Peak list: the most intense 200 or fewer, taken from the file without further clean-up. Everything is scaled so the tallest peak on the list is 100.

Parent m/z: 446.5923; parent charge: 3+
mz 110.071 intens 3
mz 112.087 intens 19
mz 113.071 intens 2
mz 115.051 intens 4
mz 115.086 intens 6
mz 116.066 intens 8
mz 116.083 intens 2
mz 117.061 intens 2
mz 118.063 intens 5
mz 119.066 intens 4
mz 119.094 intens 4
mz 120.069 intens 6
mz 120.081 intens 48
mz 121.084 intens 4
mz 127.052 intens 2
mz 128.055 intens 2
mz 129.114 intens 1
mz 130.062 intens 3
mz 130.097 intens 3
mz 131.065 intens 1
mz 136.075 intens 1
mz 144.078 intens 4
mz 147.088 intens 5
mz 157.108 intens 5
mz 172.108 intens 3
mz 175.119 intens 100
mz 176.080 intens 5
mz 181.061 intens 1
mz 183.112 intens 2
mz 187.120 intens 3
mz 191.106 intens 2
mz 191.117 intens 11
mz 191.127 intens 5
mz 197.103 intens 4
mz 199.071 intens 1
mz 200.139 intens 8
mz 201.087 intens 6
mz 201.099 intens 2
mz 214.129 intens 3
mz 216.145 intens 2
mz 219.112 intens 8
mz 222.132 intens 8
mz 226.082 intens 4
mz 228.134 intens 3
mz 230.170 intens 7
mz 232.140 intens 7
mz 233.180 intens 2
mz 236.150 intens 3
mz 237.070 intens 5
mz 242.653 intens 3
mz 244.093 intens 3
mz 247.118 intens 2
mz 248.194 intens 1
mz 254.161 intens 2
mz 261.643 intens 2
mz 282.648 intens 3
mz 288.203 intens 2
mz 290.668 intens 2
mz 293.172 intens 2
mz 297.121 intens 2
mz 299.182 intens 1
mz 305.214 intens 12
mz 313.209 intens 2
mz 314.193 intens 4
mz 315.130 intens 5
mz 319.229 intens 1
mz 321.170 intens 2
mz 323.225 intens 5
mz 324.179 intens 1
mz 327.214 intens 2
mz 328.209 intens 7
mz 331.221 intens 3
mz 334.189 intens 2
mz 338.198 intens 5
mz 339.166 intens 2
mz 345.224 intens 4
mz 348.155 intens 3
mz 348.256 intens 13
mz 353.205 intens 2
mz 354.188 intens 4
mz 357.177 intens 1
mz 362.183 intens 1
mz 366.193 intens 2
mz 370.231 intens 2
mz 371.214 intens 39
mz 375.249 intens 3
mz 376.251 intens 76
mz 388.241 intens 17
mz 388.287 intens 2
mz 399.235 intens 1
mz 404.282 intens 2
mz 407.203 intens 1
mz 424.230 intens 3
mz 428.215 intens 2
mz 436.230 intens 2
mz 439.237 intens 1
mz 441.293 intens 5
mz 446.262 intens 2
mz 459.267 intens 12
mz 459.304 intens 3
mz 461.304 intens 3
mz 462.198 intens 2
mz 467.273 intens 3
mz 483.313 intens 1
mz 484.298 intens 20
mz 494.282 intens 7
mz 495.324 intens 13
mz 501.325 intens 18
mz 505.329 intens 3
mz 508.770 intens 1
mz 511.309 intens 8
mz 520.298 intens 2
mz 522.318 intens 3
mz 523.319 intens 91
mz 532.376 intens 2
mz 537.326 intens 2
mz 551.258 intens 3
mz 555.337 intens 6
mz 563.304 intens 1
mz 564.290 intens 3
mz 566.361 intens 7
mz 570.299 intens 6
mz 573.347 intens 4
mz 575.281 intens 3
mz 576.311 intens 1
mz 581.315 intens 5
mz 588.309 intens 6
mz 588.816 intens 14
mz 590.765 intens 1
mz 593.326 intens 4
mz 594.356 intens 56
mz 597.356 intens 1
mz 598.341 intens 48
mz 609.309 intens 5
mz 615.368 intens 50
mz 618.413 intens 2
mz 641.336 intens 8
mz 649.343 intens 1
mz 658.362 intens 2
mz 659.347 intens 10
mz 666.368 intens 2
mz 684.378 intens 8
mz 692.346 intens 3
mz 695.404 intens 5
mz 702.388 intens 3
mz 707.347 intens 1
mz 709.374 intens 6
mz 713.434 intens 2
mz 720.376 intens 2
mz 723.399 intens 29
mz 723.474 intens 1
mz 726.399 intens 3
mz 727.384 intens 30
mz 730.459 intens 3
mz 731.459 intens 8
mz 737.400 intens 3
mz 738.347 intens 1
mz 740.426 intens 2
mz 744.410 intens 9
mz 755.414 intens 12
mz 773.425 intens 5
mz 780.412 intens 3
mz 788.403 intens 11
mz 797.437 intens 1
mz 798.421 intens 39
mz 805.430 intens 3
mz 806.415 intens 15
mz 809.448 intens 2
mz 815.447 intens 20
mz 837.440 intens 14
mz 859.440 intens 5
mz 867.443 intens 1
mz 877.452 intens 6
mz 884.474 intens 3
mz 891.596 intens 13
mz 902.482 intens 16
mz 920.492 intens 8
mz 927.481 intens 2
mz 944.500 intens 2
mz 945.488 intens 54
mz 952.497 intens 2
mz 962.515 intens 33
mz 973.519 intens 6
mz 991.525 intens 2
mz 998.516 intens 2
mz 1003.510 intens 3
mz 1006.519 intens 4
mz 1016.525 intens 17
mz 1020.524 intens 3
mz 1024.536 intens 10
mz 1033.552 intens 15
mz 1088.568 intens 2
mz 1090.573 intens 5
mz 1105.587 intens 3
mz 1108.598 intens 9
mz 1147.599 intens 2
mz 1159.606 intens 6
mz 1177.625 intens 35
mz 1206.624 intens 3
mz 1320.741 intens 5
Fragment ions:
175.119 → y1 +R
331.221 → y2 +R
388.241 → y3 +G
501.325 → y4 +L
615.368 → y5 +N
744.410 → y6 +E
815.447 → y7 +A
962.515 → y8 +F
376.251 → b1 +(tmtpro)-A
523.319 → b2 +F
594.356 → b3 +A
723.399 → b4 +E
837.440 → b5 +N
157.108 → y1-18
313.209 → y2-18
314.193 → y2-17
370.231 → y3-18
371.214 → y3-17
483.313 → y4-18
484.298 → y4-17
242.653 → y4-17^2
598.341 → y5-17
726.399 → y6-18
727.384 → y6-17
797.437 → y7-18
798.421 → y7-17
944.500 → y8-18
945.488 → y8-17
348.256 → a1
495.324 → a2
566.361 → a3
695.404 → a4
809.448 → a5
191.117 → internal FA-28
200.139 → internal NL-28
201.087 → internal AE
214.129 → internal GR
219.112 → internal FA
226.082 → internal EN-18
228.134 → internal NL
244.093 → internal EN
297.121 → internal AEN-18
315.130 → internal AEN
327.214 → internal LGR
339.166 → internal ENL-18
348.155 → internal FAE
357.177 → internal ENL
428.215 → internal AENL
462.198 → internal FAEN
112.087 → imm(R-17)
120.081 → imm(F)
129.114 → imm(R)
305.214 → intact tag
121.084 → imm(F)+i
Candidates, best first:
#1 (tmtpro)-AFAENLGRR: 99%
Chemical formula: C52[13C]7H97N17[15N]2O16; Error: +1.1 ppm; Share of listed intensity explained: 61%; Bond coverage: 8 of 8; Protein's organism: Mus musculus; Stretches of unproven order: none

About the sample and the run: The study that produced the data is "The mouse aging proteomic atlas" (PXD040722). Species of origin: Mus musculus. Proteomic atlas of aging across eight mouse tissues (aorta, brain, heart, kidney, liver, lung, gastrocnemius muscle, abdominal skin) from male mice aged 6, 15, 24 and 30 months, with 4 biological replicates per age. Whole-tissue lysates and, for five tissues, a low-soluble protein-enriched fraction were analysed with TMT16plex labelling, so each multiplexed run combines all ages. Recorded for this sample: strain: C57BL/6J; genotype: wild type; mixed in run: ages 6, 15, 24 and 30 months. The proteins underwent trypsin digestion. Mass spectrometer: Orbitrap Fusion Lumos.